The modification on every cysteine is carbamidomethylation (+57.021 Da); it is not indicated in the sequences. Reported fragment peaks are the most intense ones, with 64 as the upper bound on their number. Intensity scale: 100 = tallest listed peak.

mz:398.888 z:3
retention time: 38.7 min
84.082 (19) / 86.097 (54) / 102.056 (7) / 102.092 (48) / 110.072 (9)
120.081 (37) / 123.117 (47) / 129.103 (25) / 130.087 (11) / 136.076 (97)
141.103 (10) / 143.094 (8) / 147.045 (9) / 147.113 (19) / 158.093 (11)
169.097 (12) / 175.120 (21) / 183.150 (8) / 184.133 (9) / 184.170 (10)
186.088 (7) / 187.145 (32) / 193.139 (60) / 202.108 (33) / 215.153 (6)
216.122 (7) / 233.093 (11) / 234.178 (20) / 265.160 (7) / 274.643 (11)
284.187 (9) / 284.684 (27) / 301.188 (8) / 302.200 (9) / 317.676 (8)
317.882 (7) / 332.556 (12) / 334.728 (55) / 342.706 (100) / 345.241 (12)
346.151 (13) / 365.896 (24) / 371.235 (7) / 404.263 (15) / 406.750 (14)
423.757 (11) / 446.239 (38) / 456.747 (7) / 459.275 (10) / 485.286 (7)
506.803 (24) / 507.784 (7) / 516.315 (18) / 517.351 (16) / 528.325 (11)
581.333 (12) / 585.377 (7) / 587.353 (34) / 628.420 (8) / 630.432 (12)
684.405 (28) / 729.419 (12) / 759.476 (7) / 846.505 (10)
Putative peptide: YNASELLTKR
ID confidence: 99%
Not ruled out: none found
Formula: C52H87N15O17
Monoisotopic mass: 1193.6404 Da
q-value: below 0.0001
Taxon: Ectocarpus siliculosus
Precursor neutral mass: 1193.642 Da
Order taken from the database: Y1-N2, T8-K9
Fragment annotation:
84.082 (19) = imm(K-NH3) / 86.097 (54) = imm(L/I) / 102.056 (7) = imm(E) / 102.092 (48) = unknown / 110.072 (9) = unknown
120.081 (37) = unknown / 123.117 (47) = unknown / 129.103 (25) = unknown / 130.087 (11) = unknown / 136.076 (97) = imm(Y)
141.103 (10) = unknown / 143.094 (8) = unknown / 147.045 (9) = unknown / 147.113 (19) = unknown / 158.093 (11) = y1-NH3+
169.097 (12) = unknown / 175.120 (21) = y1+ / 183.150 (8) = unknown / 184.133 (9) = unknown / 184.170 (10) = unknown
186.088 (7) = unknown / 187.145 (32) = unknown / 193.139 (60) = unknown / 202.108 (33) = unknown / 215.153 (6) = unknown
216.122 (7) = unknown / 233.093 (11) = unknown / 234.178 (20) = unknown / 265.160 (7) = unknown / 274.643 (11) = unknown
284.187 (9) = unknown / 284.684 (27) = unknown / 301.188 (8) = unknown / 302.200 (9) = unknown / 317.676 (8) = unknown
317.882 (7) = unknown / 332.556 (12) = unknown / 334.728 (55) = unknown / 342.706 (100) = unknown / 345.241 (12) = unknown
346.151 (13) = unknown / 365.896 (24) = unknown / 371.235 (7) = y6-H2O++ / 404.263 (15) = y3+ / 406.750 (14) = unknown
423.757 (11) = y7++ / 446.239 (38) = unknown / 456.747 (7) = unknown / 459.275 (10) = y8++ / 485.286 (7) = unknown
506.803 (24) = unknown / 507.784 (7) = y9-NH3++ / 516.315 (18) = unknown / 517.351 (16) = y4+ / 528.325 (11) = unknown
581.333 (12) = unknown / 585.377 (7) = unknown / 587.353 (34) = unknown / 628.420 (8) = unknown / 630.432 (12) = y5+
684.405 (28) = unknown / 729.419 (12) = unknown / 759.476 (7) = y6+ / 846.505 (10) = y7+

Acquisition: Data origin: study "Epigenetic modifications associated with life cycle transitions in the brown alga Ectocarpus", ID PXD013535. Taxon: Ectocarpus siliculosus. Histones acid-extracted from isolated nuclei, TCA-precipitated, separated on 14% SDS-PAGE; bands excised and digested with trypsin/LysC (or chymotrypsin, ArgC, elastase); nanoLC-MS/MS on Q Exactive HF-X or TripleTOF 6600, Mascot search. Experimental condition: strain: Ec32; material: histones from isolated nuclei; extract: acid-extracted histones, SDS-PAGE gel band, protease digest. Proteolytic enzyme: trypsin. Spectra from Q Exactive HF-X, fragmentation method HCD.